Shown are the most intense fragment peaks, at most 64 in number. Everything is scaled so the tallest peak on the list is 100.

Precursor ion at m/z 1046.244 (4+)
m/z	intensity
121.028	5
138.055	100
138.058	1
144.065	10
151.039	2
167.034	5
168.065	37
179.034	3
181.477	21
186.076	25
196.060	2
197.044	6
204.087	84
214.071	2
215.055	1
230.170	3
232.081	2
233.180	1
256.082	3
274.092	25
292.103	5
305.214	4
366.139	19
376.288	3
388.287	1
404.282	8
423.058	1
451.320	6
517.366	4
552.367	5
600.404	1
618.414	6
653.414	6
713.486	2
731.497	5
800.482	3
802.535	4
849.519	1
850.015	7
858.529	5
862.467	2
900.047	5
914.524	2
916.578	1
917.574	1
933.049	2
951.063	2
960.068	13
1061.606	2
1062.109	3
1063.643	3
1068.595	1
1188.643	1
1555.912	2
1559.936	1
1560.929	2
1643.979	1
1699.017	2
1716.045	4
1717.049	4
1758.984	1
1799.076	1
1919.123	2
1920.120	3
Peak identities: {"451.320": "y1", "552.367": "y2", "653.414": "y3", "800.482": "y4", "914.524": "y5", "404.282": "b1", "517.366": "b2", "618.414": "b3", "731.497": "b4", "802.535": "b5", "916.578": "b6", "1063.643": "b7", "600.404": "b3-H2O", "713.486": "b4-H2O", "376.288": "a1", "138.055": "oxonium HexNAc fragment", "144.065": "oxonium HexNAc fragment", "168.065": "oxonium HexNAc-2H2O", "186.076": "oxonium HexNAc-H2O", "204.087": "oxonium HexNAc", "274.092": "oxonium NeuAc-H2O", "292.103": "oxonium NeuAc", "366.139": "oxonium HexHexNAc", "858.529": "Y0²⁺", "960.068": "Y1²⁺", "1061.606": "Y2²⁺", "1716.045": "Y0", "1919.123": "Y1", "305.214": "whole tag", "917.574": "b6 13C", "1062.109": "Y2²⁺ 13C", "1717.049": "Y0 13C", "1920.120": "Y1 13C"}
Peptide matches:
  [+304.2071]-VLTLANFTTK[+304.2071] plus an N-glycan near 2466 Da; its composition is open (very likely, 90%)

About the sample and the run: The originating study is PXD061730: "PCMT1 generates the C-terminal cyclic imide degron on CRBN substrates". Species in the dataset: Homo sapiens and Mus musculus. Proteins were digested with trypsin. Fragment spectra were generated by HCD and measured on Orbitrap Eclipse.